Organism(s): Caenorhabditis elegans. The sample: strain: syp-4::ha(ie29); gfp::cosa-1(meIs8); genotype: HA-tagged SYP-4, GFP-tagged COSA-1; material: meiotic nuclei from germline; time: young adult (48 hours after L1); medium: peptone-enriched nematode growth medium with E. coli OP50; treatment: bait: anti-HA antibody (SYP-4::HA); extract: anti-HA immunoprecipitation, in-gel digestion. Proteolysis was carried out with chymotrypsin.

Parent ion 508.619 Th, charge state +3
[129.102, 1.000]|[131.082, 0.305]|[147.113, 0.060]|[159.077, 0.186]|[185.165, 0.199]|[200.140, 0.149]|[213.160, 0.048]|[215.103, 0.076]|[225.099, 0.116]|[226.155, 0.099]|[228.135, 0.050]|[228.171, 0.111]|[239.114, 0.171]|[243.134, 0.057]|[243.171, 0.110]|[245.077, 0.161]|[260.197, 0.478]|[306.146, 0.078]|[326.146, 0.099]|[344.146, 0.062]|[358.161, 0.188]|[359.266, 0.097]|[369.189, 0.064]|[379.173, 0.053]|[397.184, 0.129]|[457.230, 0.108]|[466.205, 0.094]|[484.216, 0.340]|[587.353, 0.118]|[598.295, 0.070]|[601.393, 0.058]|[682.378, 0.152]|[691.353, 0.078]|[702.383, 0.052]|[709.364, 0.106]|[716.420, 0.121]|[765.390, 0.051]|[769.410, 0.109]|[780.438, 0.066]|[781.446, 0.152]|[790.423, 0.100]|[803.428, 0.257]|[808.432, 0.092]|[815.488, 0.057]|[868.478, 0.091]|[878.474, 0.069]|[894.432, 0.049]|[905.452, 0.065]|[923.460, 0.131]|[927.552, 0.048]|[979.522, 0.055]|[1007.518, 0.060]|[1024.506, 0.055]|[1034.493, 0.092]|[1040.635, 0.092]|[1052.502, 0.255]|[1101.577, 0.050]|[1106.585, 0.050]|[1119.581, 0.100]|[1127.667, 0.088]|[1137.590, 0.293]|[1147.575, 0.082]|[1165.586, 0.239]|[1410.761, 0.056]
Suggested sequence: SATHSPKVDELVKL - 99%
Mods: none
Share of listed intensity explained: 67%
Bonds covered: 9 of 13
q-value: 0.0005
Source protein: ATP-dependent RNA helicase (B0511.6, O61815)
Observed mass: 1522.835 Da
Ions assigned: 131.082 (a2), 159.077 (b2), 185.165 (internal LV-CO), 213.160 (internal LV), 215.103 (internal VD), 225.099 (internal HS), 226.155 (internal PK), 228.171 (internal KV), 239.114 (internal TH), 243.134 (internal EL), 243.171 (y2-NH3), 245.077 (internal DE), 260.197 (y2), 326.146 (internal THS), 344.146 (internal VDE), 358.161 (internal DEL), 359.266 (y3), 369.189 (a4), 379.173 (b4-H2O), 397.184 (b4), 457.230 (internal VDEL), 466.205 (b5-H2O), 484.216 (b5), 601.393 (y5), 682.378 (internal PKVDEL), 691.353 (b7-H2O), 709.364 (b7), 716.420 (y6), 780.438 (a8), 790.423 (b8-H2O), 808.432 (b8), 815.488 (y7), 905.452 (b9-H2O), 923.460 (b9), 1024.506 (a10), 1034.493 (b10-H2O), 1040.635 (y9), 1052.502 (b10), 1127.667 (y10), 1137.590 (a11), 1147.575 (b11-H2O), 1165.586 (b11)